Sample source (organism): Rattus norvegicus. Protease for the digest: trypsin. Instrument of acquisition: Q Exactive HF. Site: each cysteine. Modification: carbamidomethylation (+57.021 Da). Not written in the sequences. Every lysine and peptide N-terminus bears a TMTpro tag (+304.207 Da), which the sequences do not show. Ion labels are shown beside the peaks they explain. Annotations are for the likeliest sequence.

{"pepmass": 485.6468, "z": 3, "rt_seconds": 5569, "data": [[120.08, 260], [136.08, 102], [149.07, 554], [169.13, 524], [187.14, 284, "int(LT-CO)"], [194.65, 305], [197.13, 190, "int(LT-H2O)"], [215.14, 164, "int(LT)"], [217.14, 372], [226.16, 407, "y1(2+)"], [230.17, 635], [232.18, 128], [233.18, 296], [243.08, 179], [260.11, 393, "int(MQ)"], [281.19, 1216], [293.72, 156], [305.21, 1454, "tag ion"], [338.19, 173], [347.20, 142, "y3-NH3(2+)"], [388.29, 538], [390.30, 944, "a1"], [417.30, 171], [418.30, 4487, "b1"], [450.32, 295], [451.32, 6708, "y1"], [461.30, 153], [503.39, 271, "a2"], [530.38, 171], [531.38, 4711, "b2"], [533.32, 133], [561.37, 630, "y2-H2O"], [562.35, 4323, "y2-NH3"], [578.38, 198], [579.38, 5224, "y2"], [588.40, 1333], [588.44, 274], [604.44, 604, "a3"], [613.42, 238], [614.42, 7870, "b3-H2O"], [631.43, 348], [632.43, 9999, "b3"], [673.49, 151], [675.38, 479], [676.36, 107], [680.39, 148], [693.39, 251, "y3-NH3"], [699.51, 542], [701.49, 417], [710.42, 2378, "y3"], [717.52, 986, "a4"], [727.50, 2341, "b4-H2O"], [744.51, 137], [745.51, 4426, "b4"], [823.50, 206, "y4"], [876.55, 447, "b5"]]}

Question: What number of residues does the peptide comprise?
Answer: Peptide length = 7 residues.

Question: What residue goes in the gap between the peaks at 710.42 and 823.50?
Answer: The residue matching the gap of 113.08 is leucine or isoleucine (L/I), residue mass 113.08.

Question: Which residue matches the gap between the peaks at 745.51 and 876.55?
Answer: The difference is 131.04, which corresponds to methionine (M), residue mass 131.04.

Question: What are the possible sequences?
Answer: LLTLMQK [secure, 99%]

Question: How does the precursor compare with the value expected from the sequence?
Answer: Computed m/z 485.6469, giving -0.1 ppm error.

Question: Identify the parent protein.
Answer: Uridine 5'-monophosphate synthase (Umps, A0ABK0M2N2), residues 243 to 249.

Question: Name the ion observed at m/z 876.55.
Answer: At m/z 876.55: b5, corresponding to the first 5 residues (LLTLM), charge 1+.